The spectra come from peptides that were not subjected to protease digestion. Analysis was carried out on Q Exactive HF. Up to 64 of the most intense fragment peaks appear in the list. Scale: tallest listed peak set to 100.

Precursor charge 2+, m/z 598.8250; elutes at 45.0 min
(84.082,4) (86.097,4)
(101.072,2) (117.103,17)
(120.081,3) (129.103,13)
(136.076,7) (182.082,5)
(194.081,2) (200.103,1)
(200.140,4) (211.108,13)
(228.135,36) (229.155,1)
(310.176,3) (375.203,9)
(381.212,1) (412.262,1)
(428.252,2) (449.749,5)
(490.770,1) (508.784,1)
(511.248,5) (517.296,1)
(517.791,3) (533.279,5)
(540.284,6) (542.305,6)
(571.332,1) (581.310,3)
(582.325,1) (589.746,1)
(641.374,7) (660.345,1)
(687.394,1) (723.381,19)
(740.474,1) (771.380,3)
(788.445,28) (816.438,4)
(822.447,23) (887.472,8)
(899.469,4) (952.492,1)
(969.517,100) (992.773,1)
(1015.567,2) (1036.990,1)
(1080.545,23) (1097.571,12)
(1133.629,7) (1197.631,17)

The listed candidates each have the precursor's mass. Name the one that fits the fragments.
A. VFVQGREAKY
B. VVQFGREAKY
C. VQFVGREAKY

C fits best. Matched b and y fragment ions: 9 for A, 9 for B and 13 for C.

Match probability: 99%
Annotated peaks: 84.08 = immonium K-NH3; 101.07 = immonium Q; 120.08 = immonium F; 136.08 = immonium Y; 182.08 = y1; 200.14 = a2; 211.11 = b2-NH3; 228.14 = b2; 310.18 = y2; 375.20 = b3; 381.21 = y3; 540.28 = y9-H2O++; 687.39 = b6; 723.38 = y6; 788.45 = a7; 816.44 = b7; 822.45 = y7; 887.47 = b8; 952.49 = y8-NH3; 969.52 = y8; 1015.57 = b9; 1080.55 = y9-NH3; 1097.57 = y9